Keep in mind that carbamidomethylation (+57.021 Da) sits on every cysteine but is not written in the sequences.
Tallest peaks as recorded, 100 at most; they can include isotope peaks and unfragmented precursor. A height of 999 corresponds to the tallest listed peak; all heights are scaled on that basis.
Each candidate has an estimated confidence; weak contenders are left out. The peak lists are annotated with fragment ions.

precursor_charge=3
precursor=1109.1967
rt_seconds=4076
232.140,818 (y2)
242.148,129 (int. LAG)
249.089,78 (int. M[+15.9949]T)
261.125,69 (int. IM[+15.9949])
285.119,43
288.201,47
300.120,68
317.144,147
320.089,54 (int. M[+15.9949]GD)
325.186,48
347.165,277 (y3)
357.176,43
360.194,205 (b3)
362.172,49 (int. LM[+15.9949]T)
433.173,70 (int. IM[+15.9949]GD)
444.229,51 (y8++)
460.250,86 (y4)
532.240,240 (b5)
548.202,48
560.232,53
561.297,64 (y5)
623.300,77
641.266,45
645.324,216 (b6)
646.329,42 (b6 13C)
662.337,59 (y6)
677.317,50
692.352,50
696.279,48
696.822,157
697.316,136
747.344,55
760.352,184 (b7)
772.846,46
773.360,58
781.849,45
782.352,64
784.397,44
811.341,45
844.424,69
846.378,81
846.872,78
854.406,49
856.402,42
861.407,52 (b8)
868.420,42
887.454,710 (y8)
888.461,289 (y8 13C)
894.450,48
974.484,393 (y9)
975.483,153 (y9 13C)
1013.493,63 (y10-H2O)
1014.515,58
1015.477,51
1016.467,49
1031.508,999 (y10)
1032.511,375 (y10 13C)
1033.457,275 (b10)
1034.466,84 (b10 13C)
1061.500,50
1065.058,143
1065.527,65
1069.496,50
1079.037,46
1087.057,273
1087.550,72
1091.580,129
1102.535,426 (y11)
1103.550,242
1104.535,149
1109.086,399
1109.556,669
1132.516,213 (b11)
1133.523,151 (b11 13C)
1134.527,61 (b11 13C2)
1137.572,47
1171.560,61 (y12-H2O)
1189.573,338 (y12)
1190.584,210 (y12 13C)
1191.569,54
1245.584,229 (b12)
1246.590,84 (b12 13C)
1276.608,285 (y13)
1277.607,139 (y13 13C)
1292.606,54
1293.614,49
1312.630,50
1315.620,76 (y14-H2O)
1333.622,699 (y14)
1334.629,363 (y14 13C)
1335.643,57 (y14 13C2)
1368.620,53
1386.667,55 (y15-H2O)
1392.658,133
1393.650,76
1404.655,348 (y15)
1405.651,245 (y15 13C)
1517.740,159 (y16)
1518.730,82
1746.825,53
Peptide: VIM[+15.9949]GDIDTGDVLM[+15.9949]TSEVLAGSSAGSPQTTLDGR (confidence 0.99)
Chemical formula: C136H229N37O55S2; Calculated monoisotopic mass: 3324.5701 Da; Error: -0.6 ppm; Matched intensity: 68%; Bonds covered: 22 of 32; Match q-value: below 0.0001; From protein: Uncharacterized protein (PHATRDRAFT_44488, B7FUA4); Protein's organism: Phaeodactylum tricornutum; Neutral mass: 3324.568 Da

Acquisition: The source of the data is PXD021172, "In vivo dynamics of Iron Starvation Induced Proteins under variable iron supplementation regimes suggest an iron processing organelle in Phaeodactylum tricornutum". organism=Phaeodactylum tricornutum. Recorded for this sample: material: cells. Enzymatic digestion was performed using trypsin. Analysis was carried out on Q Exactive Plus.